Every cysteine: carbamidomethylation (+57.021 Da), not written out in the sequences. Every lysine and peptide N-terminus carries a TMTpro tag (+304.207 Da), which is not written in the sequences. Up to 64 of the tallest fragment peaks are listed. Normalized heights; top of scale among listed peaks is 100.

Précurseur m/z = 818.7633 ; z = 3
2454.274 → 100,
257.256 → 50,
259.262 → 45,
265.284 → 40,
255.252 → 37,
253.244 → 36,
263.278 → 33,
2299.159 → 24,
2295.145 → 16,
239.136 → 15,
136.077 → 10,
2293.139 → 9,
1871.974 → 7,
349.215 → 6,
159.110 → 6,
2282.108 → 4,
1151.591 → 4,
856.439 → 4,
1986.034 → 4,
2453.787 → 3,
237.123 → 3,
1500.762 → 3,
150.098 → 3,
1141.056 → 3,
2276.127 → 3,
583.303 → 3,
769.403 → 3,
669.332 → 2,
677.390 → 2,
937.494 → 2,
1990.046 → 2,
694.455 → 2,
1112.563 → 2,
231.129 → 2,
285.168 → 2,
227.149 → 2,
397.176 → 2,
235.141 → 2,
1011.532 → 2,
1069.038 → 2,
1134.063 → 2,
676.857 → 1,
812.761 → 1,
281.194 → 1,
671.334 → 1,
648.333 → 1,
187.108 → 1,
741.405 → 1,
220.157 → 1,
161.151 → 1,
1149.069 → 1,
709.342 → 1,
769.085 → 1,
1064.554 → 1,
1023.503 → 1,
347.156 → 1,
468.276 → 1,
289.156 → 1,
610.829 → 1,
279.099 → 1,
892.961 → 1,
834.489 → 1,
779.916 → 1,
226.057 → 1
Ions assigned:
- 694.455: y3
- 1011.532: y6
- 676.857: y10++
- 1871.974: y15
- 468.276: b1
- 583.303: b2
- 769.403: b4
- 856.439: b5
- 610.829: y9-H2O++
- 937.494: b6-H2O
- 741.405: a4
- 812.761: p-H2O+++
- 2454.274: p
- 136.077: imm Y
Suggested sequence: YDSVSVFNGAVSDDSKR
Reliability: 90%
Competing matches: none close
Molecular formula: C94[13C]14H170N24[15N]4O36 | Backbone bonds with an ion: 7 of 16 | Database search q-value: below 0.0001 | Neutral mass: 2453.268 Da | Order taken from the database: S3-V4, V6-F7, N8-V11, S12-D14, S15-R17

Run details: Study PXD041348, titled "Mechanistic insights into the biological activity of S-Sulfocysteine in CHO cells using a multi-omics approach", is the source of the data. Taxonomy: Cricetulus griseus. Sample details: run type: fraction series; strain: CHO-K1 GS; material: cells; extract: tryptic peptides, high pH reversed-phase fraction; fraction: fraction 3. Peptides were produced with trypsin as the protease. Tandem mass spectra were obtained on timsTOF Pro.